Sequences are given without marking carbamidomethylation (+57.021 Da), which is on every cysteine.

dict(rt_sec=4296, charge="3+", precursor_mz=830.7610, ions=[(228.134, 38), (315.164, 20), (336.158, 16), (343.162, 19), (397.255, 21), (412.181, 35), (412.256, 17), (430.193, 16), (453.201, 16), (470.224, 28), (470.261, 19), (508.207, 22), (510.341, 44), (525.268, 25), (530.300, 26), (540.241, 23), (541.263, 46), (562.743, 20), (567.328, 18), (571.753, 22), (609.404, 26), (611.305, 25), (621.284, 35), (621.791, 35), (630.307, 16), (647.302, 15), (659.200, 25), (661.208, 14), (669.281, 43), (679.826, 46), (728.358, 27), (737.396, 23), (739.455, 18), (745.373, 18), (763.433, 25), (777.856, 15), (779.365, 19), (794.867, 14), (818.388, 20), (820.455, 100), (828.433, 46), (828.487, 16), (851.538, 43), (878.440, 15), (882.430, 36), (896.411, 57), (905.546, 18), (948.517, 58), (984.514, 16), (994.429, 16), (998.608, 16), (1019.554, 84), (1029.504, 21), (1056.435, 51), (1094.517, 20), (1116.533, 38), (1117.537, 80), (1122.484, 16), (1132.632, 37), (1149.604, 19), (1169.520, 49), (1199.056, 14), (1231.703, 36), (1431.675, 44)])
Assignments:
763.433: y7
820.455: y8
948.517: y9
1019.554: y10
1132.632: y11
1231.703: y12
470.224: b4
541.263: b5
453.201: b4-NH3
1056.435: b11-NH3
343.162: internal NDL
412.256: internal VLAQ
Suggested sequence: (+26.02)-TNDLAGDGTTTSVVLAQGFIAEGVK [0.30]
Precursor neutral mass: 2489.261 Da

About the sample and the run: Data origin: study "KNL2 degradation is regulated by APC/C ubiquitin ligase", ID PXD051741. Source species: Arabidopsis thaliana. Experimental condition: extract: IgG bead affinity purification, in-gel tryptic digest. Enzyme: trypsin. Spectra from maXis.